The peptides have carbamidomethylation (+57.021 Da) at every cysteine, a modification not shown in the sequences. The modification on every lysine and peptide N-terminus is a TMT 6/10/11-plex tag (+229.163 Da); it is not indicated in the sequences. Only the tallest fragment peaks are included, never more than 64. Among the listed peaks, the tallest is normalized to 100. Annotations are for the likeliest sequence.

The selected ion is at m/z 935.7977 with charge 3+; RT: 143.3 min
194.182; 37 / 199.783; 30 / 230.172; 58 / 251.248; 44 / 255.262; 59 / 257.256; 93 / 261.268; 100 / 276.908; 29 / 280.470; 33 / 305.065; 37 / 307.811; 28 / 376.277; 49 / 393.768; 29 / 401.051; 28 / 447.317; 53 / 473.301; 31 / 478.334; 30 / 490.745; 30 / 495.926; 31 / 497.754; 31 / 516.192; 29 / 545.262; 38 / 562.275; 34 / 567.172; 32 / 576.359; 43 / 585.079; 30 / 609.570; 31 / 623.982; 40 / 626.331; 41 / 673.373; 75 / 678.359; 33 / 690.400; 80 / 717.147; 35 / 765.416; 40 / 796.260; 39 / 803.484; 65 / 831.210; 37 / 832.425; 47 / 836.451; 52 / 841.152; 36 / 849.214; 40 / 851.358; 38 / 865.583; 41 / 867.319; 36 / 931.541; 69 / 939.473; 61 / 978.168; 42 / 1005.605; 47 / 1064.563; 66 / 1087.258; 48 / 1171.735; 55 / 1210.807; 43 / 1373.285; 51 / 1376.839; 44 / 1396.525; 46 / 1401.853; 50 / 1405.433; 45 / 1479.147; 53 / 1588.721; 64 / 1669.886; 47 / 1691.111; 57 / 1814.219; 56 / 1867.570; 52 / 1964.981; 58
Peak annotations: 690.40 = y4+, 673.37 = b4+, 931.54 = y7+, 803.48 = y5+, 939.47 = b6+, 230.17 = intact tag, 447.32 = y2+, 376.28 = y1+, 576.36 = y3+
Peptide call: TEVNHETDNMMTEIGALNEAK (strong)
Chemical formula: C111[13C]8H195N29[15N]2O42S2; Calculated mass: 2804.3726 Da; Error: -0.5 ppm; Intensity explained: 19%; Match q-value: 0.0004; Source protein: Tektin (MGAL_10B026084, A0A8B6GHQ1); Residues: 210-230; Precursor neutral mass: 2804.371 Da; Order not fixed by the main ion series: T1-N4, H5-E6, T7-I14, G15-A16

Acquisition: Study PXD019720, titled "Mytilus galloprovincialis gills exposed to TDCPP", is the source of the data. The material is from Mytilus galloprovincialis. Recorded for this sample: run type: fraction series; material: gills; mixed conditions: control, solvent control (acetone) and TDCPP 10 µg/L at 7 and 28 days; extract: high pH reversed-phase peptide fraction; fraction: fraction 3. Proteins were subjected to digestion with trypsin. Mass spectrometer: LTQ Orbitrap Elite.